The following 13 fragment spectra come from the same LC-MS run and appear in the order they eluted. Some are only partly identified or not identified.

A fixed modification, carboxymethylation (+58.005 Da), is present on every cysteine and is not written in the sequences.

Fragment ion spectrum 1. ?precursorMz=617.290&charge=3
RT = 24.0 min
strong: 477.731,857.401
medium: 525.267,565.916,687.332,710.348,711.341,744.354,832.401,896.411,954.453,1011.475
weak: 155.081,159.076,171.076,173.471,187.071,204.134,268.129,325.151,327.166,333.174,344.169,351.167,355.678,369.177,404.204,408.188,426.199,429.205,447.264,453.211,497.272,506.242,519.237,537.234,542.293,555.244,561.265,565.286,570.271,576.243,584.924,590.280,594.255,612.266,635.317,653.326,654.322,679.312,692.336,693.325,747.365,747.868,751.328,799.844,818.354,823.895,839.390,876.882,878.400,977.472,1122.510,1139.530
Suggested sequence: GEP(ox)GPTGVQGPP(ox)GPAGEEGK
Match probability: 70%
Marked peaks: 155.081: int GP | 159.076: a2 | 171.076: int P(ox)G | 187.071: b2 | 204.134: y2 | 268.129: int P(ox)GP | 325.151: int GPP(ox)G | 333.174: y3 | 344.169: y7^2+ | 369.177: int P(ox)GPT | 426.199: int P(ox)GPTG | 429.205: y9^2+ | 477.731: y10^2+ | 506.242: y11^2+ | 519.237: y5 | 525.267: int P(ox)GPTGV | 537.234: b6-H2O | 555.244: b6 | 561.265: y12-H2O^2+ | 570.271: y12^2+ | 590.280: y6 | 594.255: b7-H2O | 612.266: b7 | 687.332: y7 | 693.325: b8-H2O | 744.354: y8 | 747.365: y16^2+ | 747.868: y16^2+ isotope | 823.895: y18-NH3^2+ | 832.401: y18^2+ | 839.390: b9 | 857.401: y9 | 878.400: b10-H2O | 896.411: b10 | 954.453: y10 | 1011.475: y11 | 1122.510: y12-NH3 | 1139.530: y12

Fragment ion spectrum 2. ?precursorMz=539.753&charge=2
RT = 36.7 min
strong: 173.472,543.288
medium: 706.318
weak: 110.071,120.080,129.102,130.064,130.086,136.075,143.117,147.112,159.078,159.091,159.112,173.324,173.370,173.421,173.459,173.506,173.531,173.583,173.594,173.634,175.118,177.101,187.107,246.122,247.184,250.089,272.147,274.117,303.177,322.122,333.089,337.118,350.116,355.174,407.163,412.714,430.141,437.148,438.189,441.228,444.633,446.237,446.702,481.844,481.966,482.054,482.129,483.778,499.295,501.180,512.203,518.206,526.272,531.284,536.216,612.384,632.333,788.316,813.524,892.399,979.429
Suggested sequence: VSWM(diox)PPSSR
Match probability: 90%
Backbone bonds with an ion: 6 of 8
Marked peaks: 159.091: Imm-W | 159.112: a2 | 175.118: y1 | 187.107: b2 | 246.122: int SW-CO | 272.147: y5^2+ | 274.117: int SW | 322.122: int WM(diox)-CO | 350.116: int WM(diox) | 355.174: b3-H2O | 437.148: int SWM(diox) | 438.189: y7-NH3^2+ | 446.237: y4 | 446.702: y7^2+ | 518.206: b4-H2O | 536.216: b4 | 543.288: y5 | 706.318: y6 | 892.399: y7 | 979.429: y8

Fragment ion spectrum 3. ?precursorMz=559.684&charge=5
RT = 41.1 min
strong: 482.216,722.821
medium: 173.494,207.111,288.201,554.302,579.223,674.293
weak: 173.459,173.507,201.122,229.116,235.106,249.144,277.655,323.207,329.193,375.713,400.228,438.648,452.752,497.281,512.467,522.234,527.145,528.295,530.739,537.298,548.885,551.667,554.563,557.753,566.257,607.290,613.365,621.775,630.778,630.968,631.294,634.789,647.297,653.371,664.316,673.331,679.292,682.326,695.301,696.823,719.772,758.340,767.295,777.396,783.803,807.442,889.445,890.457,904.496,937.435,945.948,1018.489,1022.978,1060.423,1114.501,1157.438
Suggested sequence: GHNGLQGLP(ox)GLAGHHGDQGAPGPVGPAGPR
Match probability: 35%
Marked peaks: 249.144: y5^2+ | 277.655: y6^2+ | 329.193: y3 | 375.713: y8^2+ | 400.228: y4 | 452.752: y10^2+ | 497.281: y5 | 554.302: y6 | 607.290: b6 | 630.968: b20^3+ | 653.371: y7 | 664.316: b7 | 673.331: y22^3+ | 682.326: b22^3+ | 777.396: b8 | 807.442: y9 | 904.496: y10 | 937.435: b20-NH3^2+ | 945.948: b20^2+ | 1022.978: b22^2+

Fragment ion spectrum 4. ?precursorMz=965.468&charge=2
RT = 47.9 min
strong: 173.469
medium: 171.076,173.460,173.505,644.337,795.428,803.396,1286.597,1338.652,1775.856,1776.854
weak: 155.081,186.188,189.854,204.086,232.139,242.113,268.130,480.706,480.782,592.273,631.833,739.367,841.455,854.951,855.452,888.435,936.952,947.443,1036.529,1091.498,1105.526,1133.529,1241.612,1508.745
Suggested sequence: GPP(ox)GPP(ox)GPP(ox)GEQGLP(ox)GLEGR
Match probability: 40%
Marked peaks: 155.081: b2 | 232.139: y2 | 268.130: b3 | 592.273: b7 | 644.337: y6 | 803.396: y16^2+ | 888.435: y18^2+ | 936.952: y19^2+ | 1241.612: y12 | 1286.597: b14 | 1338.652: y13 | 1508.745: y15 | 1775.856: y18 | 1776.854: y18 isotope

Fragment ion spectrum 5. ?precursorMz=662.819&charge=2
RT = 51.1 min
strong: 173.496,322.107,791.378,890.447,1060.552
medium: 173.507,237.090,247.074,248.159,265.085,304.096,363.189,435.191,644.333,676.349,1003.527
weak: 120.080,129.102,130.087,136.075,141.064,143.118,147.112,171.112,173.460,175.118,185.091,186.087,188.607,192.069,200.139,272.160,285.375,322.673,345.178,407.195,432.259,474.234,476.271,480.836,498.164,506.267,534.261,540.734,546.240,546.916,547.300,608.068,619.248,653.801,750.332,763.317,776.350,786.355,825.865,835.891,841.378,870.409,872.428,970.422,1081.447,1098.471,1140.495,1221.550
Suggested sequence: M(diox)TGLVDEAIDTK
Match probability: 85%
Backbone bonds with an ion: 10 of 11
Marked peaks: 129.102: y1-H2O | 130.087: y1-NH3 | 143.118: int GL-CO | 147.112: y1 | 171.112: int GL | 237.090: a2 | 247.074: b2-H2O | 248.159: y2 | 265.085: b2 | 272.160: int TGL | 304.096: b3-H2O | 322.107: b3 | 345.178: y3-H2O | 363.189: y3 | 407.195: a4 | 435.191: b4 | 476.271: y4 | 506.267: a5 | 534.261: b5 | 547.300: y5 | 676.349: y6 | 791.378: y7 | 872.428: y8-H2O | 890.447: y8 | 1003.527: y9 | 1060.552: y10

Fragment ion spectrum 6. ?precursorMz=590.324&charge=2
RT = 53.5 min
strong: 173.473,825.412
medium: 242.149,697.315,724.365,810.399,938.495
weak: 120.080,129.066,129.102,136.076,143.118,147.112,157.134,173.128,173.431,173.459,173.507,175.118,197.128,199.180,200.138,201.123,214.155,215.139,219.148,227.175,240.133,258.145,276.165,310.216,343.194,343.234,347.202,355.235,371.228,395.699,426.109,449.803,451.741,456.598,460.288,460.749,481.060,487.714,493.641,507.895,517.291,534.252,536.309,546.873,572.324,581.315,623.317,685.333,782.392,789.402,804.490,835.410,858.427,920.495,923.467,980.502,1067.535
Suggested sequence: GAILTTM(diox)LATR
Match probability: 90%
Backbone bonds with an ion: 9 of 10
Marked peaks: 129.066: b2 | 175.118: y1 | 214.155: a3 | 242.149: b3 | 276.165: y2 | 347.202: y3 | 355.235: b4 | 460.288: y4 | 460.749: y8-H2O^2+ | 517.291: y9-H2O^2+ | 581.315: precursor-H2O^2+ | 623.317: y5 | 724.365: y6 | 825.412: y7 | 920.495: y8-H2O | 938.495: y8

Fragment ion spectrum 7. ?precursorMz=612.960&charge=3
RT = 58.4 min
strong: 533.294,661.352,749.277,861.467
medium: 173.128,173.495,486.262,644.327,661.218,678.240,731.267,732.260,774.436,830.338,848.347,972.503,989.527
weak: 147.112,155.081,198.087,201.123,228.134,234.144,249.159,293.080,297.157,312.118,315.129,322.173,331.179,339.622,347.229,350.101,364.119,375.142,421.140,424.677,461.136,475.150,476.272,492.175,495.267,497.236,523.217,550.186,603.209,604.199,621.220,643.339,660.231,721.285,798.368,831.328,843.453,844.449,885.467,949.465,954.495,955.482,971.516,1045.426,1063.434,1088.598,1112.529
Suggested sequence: QAEM(diox)EGAVQSIQGELSK
Match probability: 90%
Backbone bonds with an ion: 13 of 16
Marked peaks: 147.112: y1 | 173.128: int SI-CO | 201.123: int SI | 228.134: int VQ | 234.144: y2 | 293.080: int EM(diox) | 312.118: b3-NH3 | 315.129: int QGE | 322.173: y6-H2O^2+ | 331.179: y6^2+ | 347.229: y3 | 350.101: int M(diox)EG | 364.119: int AEM(diox) | 421.140: int M(diox)EGA | 475.150: b4-NH3 | 476.272: y4 | 486.262: y9-H2O^2+ | 492.175: b4 | 495.267: y9^2+ | 533.294: y5 | 603.209: b5-H2O | 621.220: b5 | 643.339: y6-H2O | 644.327: y6-NH3 | 660.231: b6-H2O | 661.218: b6-NH3 | 661.352: y6 | 678.240: b6 | 721.285: a7 | 731.267: b7-H2O | 749.277: b7 | 774.436: y7 | 830.338: b8-H2O | 843.453: y8-H2O | 844.449: y8-NH3 | 848.347: b8 | 861.467: y8 | 971.516: y9-H2O | 972.503: y9-NH3 | 989.527: y9 | 1045.426: b10-H2O | 1063.434: b10 | 1088.598: y10

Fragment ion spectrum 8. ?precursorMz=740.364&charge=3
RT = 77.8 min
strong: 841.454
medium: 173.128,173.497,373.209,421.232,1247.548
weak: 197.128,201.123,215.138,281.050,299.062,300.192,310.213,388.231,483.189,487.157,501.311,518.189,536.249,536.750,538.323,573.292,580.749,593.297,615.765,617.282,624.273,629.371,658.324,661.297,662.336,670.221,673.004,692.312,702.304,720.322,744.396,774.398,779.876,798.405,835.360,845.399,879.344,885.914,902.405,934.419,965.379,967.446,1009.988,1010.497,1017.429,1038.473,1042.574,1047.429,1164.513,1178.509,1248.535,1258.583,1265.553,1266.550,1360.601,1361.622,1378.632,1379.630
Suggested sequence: SLTM(ox)SGH(ox)VGFESLPDQLVNR
Match probability: 65%
Marked peaks: 173.128: a2 | 197.128: int LT-H2O | 201.123: b2 | 215.138: int LT | 388.231: y3 | 421.232: y7^2+ | 501.311: y4 | 536.249: b5 | 580.749: b11-H2O^2+ | 624.273: b12-H2O^2+ | 629.371: y5 | 744.396: y6 | 841.454: y7 | 845.399: b8 | 902.405: b9 | 1009.988: y18^2+ | 1010.497: y18^2+ isotope | 1178.509: b11 | 1247.548: b12-H2O | 1265.553: b12 | 1266.550: b12 isotope | 1360.601: b13-H2O | 1378.632: b13 | 1379.630: b13 isotope

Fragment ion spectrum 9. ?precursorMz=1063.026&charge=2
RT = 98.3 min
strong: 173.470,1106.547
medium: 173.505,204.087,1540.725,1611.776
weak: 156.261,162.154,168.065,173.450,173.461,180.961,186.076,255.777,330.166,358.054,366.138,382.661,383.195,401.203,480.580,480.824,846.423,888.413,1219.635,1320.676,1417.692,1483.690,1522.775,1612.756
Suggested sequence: ALSEIAGM(diox)TLPYDTLDQVR
Match probability: 40%
Marked peaks: 330.166: int LSE | 383.195: b4-H2O | 401.203: b4 | 846.423: y7 | 888.413: b9-H2O | 1106.547: y9 | 1219.635: y10 | 1320.676: y11 | 1483.690: y12 | 1540.725: y13 | 1611.776: y14

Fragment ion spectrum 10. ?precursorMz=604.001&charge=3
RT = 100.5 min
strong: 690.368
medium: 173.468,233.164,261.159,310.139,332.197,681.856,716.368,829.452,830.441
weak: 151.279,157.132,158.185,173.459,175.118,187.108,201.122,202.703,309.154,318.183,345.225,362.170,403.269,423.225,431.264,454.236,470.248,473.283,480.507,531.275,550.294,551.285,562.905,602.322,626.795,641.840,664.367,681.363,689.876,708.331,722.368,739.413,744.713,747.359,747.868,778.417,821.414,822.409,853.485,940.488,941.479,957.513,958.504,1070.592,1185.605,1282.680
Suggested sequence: LFAVPPN(deam)LQLNEQGLR
Match probability: 95%
Backbone bonds with an ion: 12 of 15
Marked peaks: 175.118: y1 | 233.164: a2 | 261.159: b2 | 310.139: int PPN(deam) | 318.183: int FAV | 332.197: b3 | 345.225: y3 | 403.269: a4 | 423.225: int PPN(deam)L | 431.264: b4 | 470.248: y8-H2O^2+ | 473.283: y4 | 551.285: int PPN(deam)LQ | 602.322: y5 | 641.840: y11^2+ | 664.367: int PPN(deam)LQL | 681.363: y12-H2O^2+ | 681.856: y12-NH3^2+ | 690.368: y12^2+ | 716.368: y6 | 829.452: y7 | 853.485: b8 | 940.488: y8-NH3 | 957.513: y8 | 1070.592: y9 | 1282.680: y11

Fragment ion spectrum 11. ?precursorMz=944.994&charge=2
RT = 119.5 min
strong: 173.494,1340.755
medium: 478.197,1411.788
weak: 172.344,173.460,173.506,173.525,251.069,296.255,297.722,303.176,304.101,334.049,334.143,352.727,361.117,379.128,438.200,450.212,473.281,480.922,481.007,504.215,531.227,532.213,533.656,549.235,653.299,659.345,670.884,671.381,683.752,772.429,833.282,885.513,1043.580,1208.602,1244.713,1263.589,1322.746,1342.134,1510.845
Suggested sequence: M(diox)SQVAPSLSALIGEAVGAR
Match probability: 90%
Backbone bonds with an ion: 10 of 18; Protein match: Nucleolar protein 56 (NOP56, A0A8D1UG99)
Marked peaks: 251.069: b2 | 303.176: y3 | 361.117: b3-H2O | 379.128: b3 | 473.281: y5 | 478.197: b4 | 531.227: b5-H2O | 532.213: b5-NH3 | 549.235: b5 | 659.345: y7 | 670.884: y14^2+ | 671.381: y14^2+ isotope | 772.429: y8 | 885.513: y9 | 1043.580: y11 | 1322.746: y14-H2O | 1340.755: y14 | 1411.788: y15 | 1510.845: y16

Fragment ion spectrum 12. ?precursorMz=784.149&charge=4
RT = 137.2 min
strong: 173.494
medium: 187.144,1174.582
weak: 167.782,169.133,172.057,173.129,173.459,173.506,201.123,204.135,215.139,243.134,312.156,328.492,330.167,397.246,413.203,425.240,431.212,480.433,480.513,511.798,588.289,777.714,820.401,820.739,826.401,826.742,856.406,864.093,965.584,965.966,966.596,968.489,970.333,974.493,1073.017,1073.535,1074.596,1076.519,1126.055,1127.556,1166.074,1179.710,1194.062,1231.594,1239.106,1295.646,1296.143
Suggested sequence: TIESILEPVAQQISHLVIM(ox)H(ox)EEGEVDGK
Match probability: 15%
Other candidates: TIESILEPVAQQISH(ox)LVIM(ox)HEEGEVDGK - 15%
Localization is not certain.
Marked peaks (top candidate): 187.144: a2 | 204.135: y2 | 215.139: b2 | 312.156: int IES-H2O | 330.167: int IES | 413.203: b4-H2O | 431.212: b4 | 826.401: y22^3+ | 826.742: y22^3+ isotope | 856.406: y15^2+ | 864.093: y23^3+ | 1076.519: y19^2+ | 1126.055: y20^2+ | 1166.074: y21-NH3^2+ | 1174.582: y21^2+ | 1239.106: y22^2+ | 1295.646: y23^2+ | 1296.143: y23^2+ isotope

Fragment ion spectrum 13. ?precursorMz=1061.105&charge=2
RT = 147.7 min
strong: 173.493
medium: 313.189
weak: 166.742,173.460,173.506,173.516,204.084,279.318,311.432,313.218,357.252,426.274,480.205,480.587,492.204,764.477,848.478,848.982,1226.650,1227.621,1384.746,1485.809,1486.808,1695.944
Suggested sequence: IAQLPLTGSM(diox)SIIFFLPLK
Match probability: 35%
Marked peaks: 313.189: b3 | 357.252: y3 | 426.274: b4 | 764.477: y6 | 848.478: y15^2+ | 848.982: y15^2+ isotope | 1226.650: b12-H2O | 1485.809: y13 | 1486.808: b14-H2O | 1695.944: y15

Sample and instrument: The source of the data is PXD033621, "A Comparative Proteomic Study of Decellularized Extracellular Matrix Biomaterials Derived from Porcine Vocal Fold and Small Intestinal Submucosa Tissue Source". This one is from Sus scrofa. The study compares the proteomes of decellularized extracellular matrix (dECM) biomaterials from two porcine tissue sources. Native vocal fold tissue, vocal fold dECM, and a commercial small intestinal submucosa dECM were each analysed in six runs. Sample conditions: material: small intestinal submucosa; treatment: decellularized (commercial). The protein sample was treated with trypsin for digestion. Acquired on Orbitrap Fusion.